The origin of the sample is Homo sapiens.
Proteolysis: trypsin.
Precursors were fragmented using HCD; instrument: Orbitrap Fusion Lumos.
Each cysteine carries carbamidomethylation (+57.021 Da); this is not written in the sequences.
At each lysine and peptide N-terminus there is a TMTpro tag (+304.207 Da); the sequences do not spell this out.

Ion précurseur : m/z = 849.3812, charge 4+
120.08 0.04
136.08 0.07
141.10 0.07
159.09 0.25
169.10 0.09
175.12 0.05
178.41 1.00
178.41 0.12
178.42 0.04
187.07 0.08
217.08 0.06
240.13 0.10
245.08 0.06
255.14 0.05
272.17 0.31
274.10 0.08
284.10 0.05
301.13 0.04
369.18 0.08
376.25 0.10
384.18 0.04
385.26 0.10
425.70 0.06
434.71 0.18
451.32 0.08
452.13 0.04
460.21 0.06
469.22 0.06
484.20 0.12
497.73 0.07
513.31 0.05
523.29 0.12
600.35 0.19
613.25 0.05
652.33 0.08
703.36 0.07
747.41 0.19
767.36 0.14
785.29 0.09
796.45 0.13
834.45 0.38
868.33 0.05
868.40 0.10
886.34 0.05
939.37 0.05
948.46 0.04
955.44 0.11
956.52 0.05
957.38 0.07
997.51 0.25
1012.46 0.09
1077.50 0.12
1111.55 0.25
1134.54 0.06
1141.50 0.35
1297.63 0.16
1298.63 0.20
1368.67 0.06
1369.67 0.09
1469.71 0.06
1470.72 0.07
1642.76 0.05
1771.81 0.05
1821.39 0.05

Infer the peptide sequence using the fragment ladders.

The precursor is at m/z 849.3812, its charge is 4+, and its neutral mass is 3393.496 Da.

y ladder (C-terminus first), start = water + proton (19.018):
y1 175.12: +156.10 = R
y2 272.17: +97.05 = P
y3 385.26: +113.09 = L/I
y4 513.31: +128.05 = Q
y5 600.35: +87.04 = S
y6 747.41: +147.06 = F
y7 834.45: +87.04 = S
y8 997.51: +163.06 = Y
y9 1111.55: +114.04 = N
y10 1297.63: +186.08 = W
y11 1368.67: +71.04 = A
y12 1469.71: +101.04 = T
Spacing between the final y ion and MH+: 1924.79 = a gap that this step does not resolve

The b series goes from the N-terminus, and its starting value is a proton (1.007):
b1 376.25: +375.24 = A with the terminal +304.21
b2 523.29: +147.04 = M(+15.99)
b3 652.33: +129.04 = E
b4 767.36: +115.03 = D
b5 868.40: +101.04 = T
b6 955.44: +87.04 = S
b7 1012.46: +57.02 = G
b8 1141.50: +129.04 = E

Across the two ladders, b 1141.50 to the complement of y 1469.71: 784.30 = a gap that this step does not resolve

Result: AM[Oxidation]EDTSGE{784.30}TAWNYSFSQLPR, incomplete where a mass is shown. Any L could be I.

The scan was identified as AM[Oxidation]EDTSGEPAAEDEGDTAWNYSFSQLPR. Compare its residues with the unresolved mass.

784.30 = PAAEDEGD (calculated 784.288)
Calculated mass 3393.490 Da; observed 3393.496 Da.

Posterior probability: 0.99
Assigned peaks: 834.45 y7; 1141.50 b8; 272.17 y2; 997.51 y8; 159.09 W immonium; 1111.55 y9; 1298.63 y10 13C; 747.41 y6; 600.35 y5; 1297.63 y10; 767.36 b4; 523.29 b2; 1077.50 b8-CH4SO; 484.20 internal PAAED; 955.44 b6; 240.13 internal PAA; 385.26 y3; 868.40 b5; 376.25 b1; 1369.67 y11 13C; 1012.46 b7; 169.10 internal PA; 652.33 b3; 369.18 internal EPAA; 274.10 internal SGE; 187.07 internal GE; 141.10 internal PA-CO; 1470.72 y12 13C; 703.36 b4-CH4SO; 136.08 Y immonium; 217.08 internal DT; 245.08 internal ED; 1368.67 y11; 1469.71 y12; 613.25 internal PAAEDE; 255.14 y2-NH3; 175.12 y1; 513.31 y4; 301.13 internal WN; 948.46 b7-CH4SO; 120.08 F immonium